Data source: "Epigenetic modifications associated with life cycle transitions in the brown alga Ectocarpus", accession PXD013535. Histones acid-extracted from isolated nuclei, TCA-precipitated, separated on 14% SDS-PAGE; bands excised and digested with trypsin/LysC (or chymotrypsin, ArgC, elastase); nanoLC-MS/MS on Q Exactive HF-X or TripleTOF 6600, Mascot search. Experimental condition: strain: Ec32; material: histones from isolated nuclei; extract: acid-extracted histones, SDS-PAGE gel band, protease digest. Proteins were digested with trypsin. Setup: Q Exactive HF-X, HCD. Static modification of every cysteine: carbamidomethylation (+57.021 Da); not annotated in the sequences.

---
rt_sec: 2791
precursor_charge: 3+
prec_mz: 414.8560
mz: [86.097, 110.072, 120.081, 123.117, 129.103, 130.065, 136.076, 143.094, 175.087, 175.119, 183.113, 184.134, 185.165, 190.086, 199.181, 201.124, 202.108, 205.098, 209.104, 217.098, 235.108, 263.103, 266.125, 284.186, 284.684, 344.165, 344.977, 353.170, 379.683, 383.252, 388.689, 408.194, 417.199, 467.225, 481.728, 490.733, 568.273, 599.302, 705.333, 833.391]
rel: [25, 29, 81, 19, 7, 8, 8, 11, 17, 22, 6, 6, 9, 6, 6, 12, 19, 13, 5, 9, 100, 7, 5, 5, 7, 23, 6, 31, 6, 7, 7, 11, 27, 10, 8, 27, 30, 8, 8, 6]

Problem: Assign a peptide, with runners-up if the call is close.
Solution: DFFGAHTYER [confident]

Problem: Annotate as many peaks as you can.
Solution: a2 (235.108) | Imm-F (120.081) | y5++ (353.170) | y4 (568.273) | Imm-H (110.072) | y8++ (490.733) | y7++ (417.199) | y5-H2O++ (344.165) | y1 (175.119) | internal-FG (205.098) | y7-H2O++ (408.194) | y3 (467.225) | y5 (705.333) | Imm-Y (136.076) | y8-H2O++ (481.728) | y6++ (388.689) | b2 (263.103) | y7 (833.391) | y6-H2O++ (379.683) | internal-GAH (266.125) | internal-AH (209.104)